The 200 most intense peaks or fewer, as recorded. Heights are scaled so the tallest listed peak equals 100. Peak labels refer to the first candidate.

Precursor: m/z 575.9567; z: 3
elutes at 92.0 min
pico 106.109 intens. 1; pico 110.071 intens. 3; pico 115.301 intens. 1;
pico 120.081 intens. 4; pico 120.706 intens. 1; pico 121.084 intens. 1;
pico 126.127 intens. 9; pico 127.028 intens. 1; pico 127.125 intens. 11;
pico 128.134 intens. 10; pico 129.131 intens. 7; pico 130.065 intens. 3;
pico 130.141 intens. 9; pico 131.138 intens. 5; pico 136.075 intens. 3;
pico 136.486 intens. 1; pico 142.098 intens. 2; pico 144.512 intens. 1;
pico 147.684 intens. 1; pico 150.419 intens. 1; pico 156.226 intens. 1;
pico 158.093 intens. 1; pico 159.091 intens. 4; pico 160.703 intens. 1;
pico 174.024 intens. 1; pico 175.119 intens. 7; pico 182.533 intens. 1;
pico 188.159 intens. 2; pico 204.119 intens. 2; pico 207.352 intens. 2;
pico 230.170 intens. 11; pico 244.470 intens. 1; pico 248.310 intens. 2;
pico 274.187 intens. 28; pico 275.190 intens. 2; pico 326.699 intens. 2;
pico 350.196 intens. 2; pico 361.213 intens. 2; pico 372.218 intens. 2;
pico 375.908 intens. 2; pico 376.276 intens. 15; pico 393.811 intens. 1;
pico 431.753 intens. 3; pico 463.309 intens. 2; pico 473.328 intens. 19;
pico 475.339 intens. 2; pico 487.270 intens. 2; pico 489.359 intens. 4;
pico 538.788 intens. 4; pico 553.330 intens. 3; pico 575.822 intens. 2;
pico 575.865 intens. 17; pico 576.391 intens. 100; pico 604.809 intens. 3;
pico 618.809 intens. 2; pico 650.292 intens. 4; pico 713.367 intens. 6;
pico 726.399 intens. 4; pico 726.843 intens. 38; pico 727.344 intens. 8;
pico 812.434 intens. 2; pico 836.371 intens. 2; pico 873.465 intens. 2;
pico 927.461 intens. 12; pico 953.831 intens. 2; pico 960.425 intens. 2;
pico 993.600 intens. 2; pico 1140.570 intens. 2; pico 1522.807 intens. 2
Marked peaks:
imm. F: 120.081
imm. F M+1: 121.084
reporter ion: 126.127
reporter ion: 127.125
reporter ion: 128.134
reporter ion: 129.131
reporter ion: 130.141
reporter ion: 131.138
y1-NH3+: 158.093
imm. W: 159.091
y1+: 175.119
intact tag: 230.170
y2+: 274.187
y2+ M+1: 275.190
b4++: 372.218
b6++: 538.788
b7++: 618.809
y5+: 650.292
b4-NH3+: 726.399
b9++: 726.843
b9++ M+1: 727.344
y6+: 836.371
b5-NH3+: 873.465
First choice: [+229.1629]-DRLEFWC[+57.0215]TDVR
Match confidence: confident, 98%
Chemical formula: C73[13C]4H117N20[15N]O22S; Precursor mass error: -1.4 ppm; Bond coverage: 6 of 10; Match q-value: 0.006; Protein match: 26S proteasome non-ATPase regulatory subunit 13 (PSMD13, A0ABI7W4U7); Measured neutral mass: 1724.848 Da

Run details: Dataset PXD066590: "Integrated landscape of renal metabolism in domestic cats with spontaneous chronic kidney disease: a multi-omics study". Sample species: Felis catus. The sample: material: kidney medulla. Cleavage enzyme: trypsin. Run on Orbitrap Fusion Lumos.